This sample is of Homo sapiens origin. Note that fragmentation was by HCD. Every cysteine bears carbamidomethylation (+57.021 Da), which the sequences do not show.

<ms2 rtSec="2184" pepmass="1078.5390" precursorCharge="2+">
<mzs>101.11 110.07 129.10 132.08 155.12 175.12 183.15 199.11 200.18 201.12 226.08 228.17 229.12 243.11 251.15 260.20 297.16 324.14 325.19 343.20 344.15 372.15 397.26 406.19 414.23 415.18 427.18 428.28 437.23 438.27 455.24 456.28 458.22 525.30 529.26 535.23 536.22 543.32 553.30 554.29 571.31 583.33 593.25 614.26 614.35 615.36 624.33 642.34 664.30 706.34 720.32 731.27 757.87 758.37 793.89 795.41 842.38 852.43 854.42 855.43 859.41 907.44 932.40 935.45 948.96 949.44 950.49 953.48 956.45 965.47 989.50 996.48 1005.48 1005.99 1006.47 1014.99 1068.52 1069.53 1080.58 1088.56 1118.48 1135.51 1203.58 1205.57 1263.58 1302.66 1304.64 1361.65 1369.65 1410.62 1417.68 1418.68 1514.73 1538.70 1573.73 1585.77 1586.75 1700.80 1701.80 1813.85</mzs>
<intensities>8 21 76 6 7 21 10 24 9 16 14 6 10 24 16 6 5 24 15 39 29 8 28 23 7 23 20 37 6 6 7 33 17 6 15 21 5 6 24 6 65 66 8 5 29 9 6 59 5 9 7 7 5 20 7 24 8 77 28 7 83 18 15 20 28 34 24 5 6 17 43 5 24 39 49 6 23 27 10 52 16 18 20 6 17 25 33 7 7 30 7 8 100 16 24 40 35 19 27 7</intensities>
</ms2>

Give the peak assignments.
1514.73 y13
852.43 y7
129.10 y1-H2O
583.33 y4
571.31 b5
642.34 b6
1088.56 y9
989.50 y8
1585.77 y14
1005.99 y18-NH3 2+
343.20 b3
428.28 a4
1304.64 b12
456.28 b4
344.15 int DIN(+0.98)
614.35 a6
854.42 b8
948.96 b17 2+
397.26 y3
1069.53 prec-H2O 2+
1701.80 y15 M+1
1302.66 y11
1005.48 b18 2+
553.30 b5-H2O
1573.73 b15
324.14 int WH
795.41 y6
415.18 int DIN(+0.98)A
1068.52 b10
110.07 imm H
427.18 int PDVD
1203.58 y10
1700.80 y15
907.44 y16 2+
201.12 int DI-CO
251.15 int HL
325.19 b3-H2O
229.12 int DI
200.18 a2
1418.68 y12 M+1
101.11 a1
842.38 y15-NH3 2+
1417.68 y12
1361.65 b13
438.27 b4-H2O
260.20 y2
437.23 int WHL
228.17 b2
956.45 y17-NH3 2+
624.33 b6-H2O
757.87 y13 2+
996.48 b18-H2O 2+
953.48 b9
536.22 int PDWH

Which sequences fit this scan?
KVDIN(+0.98)APDVDVHGPDWHLK
Estimated confidence: confident
Alternatives: none

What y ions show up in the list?
y2, y3, y4, y6, y7, y8, y9, y10, y11, y12, y13, y14, y15 and y16.

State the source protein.
Neuroblast differentiation-associated protein AHNAK (AHNAK, Q09666), residues 3583 to 3601.

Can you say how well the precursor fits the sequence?
Expected m/z 1078.5422; deviation -3.0 ppm.